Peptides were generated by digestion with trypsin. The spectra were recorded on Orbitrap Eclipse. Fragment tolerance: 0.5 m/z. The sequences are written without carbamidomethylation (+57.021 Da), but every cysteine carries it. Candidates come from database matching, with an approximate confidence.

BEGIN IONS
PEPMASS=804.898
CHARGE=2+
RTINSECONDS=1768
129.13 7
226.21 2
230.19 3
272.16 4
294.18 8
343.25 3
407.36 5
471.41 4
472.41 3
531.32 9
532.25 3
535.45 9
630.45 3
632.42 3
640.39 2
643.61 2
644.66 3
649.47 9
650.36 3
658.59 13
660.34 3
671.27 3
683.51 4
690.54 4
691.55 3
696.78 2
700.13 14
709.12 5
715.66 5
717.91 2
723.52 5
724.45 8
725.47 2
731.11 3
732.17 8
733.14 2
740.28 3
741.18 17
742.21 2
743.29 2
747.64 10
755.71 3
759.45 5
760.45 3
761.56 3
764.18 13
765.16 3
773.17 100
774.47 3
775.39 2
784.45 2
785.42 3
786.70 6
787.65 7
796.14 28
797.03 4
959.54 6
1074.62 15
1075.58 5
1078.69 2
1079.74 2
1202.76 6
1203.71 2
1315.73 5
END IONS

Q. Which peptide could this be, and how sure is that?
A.
- DRGSDVESLDKLM[Oxidation]K - 99%

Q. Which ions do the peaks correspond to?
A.
129.13 → y1-18
272.16 → b2
294.18 → y2
407.36 → y3
531.32 → b5
532.25 → b5+i
535.45 → y4
630.45 → b6
632.42 → y5-18
649.47 → b12-18(2+)
658.59 → b12(2+)
732.17 → b13(2+)
747.64 → y13(2+)
759.45 → b7
760.45 → b7+i
796.14 → parent-18(2+)
959.54 → b9
1074.62 → b10
1075.58 → b10+i
1078.69 → y9
1202.76 → b11
1203.71 → b11+i
1315.73 → b12